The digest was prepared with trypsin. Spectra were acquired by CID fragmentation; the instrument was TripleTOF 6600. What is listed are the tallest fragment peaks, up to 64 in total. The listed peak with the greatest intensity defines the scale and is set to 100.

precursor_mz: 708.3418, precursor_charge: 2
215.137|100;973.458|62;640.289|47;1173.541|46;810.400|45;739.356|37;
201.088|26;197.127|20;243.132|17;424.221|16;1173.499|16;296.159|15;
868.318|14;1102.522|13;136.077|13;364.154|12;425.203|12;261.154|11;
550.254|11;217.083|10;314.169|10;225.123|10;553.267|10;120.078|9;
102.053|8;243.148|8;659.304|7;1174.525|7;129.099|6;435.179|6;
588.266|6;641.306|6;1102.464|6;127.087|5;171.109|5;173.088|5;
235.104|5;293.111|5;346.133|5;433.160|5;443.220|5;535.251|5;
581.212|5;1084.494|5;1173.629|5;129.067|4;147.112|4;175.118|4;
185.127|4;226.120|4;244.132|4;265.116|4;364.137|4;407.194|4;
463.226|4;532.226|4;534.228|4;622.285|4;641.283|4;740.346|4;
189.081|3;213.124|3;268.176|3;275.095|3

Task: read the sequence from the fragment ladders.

With m/z 708.3418 and charge 2+, the precursor has a neutral mass of 1414.669 Da.

For the y series, read from the C-terminus and start from water plus a proton (19.018):
y1 147.112: +128.094 = K
y2 261.154: +114.042 = N
y3 424.221: +163.067 = Y
y4 553.267: +129.046 = E
y5 640.289: +87.022 = S
y6 739.356: +99.067 = V
y7 810.400: +71.044 = A
y8 973.458: +163.058 = Y
y10 1173.541: +200.083 = perhaps A + E (order unknown)
Taking the last y ion from MH+ leaves 242.14 = perhaps E + L/I, or K + N (order unknown)

From a start of one proton (1.007), the b ions read from the N-terminal end:
b2 243.132: +242.125 = perhaps E + L/I, or K + N (order unknown)
b3 314.169: +71.037 = A
b4 443.220: +129.051 = E

Together the steps give [242.125]AEYAVSEYNK, with each open stretch written as its mass.

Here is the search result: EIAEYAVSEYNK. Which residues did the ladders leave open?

Gap 242.125 -> EI (242.127)
Total: 1414.662 Da calculated, 1414.669 Da from the precursor.

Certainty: confident
Annotated peaks: y1 at 147.112; y2 at 261.154; y3 at 424.221; y4 at 553.267; y5 at 640.289; y6 at 739.356; y7 at 810.400; y8 at 973.458; y9 at 1102.522; y10 at 1173.541; b2 at 243.132; b3 at 314.169; b4 at 443.220; y2-NH3 at 244.132; y3-NH3 at 407.194; y4-H2O at 535.251; y5-H2O at 622.285; y9-H2O at 1084.494; b2-H2O at 225.123; b3-H2O at 296.159; b4-H2O at 425.203; b5-H2O at 588.266; b6-H2O at 659.304; a2 at 215.137; internal IA at 185.127; internal AE at 201.088; internal SE at 217.083; internal EY-CO at 265.116; internal EY at 293.111; imm. Y at 136.077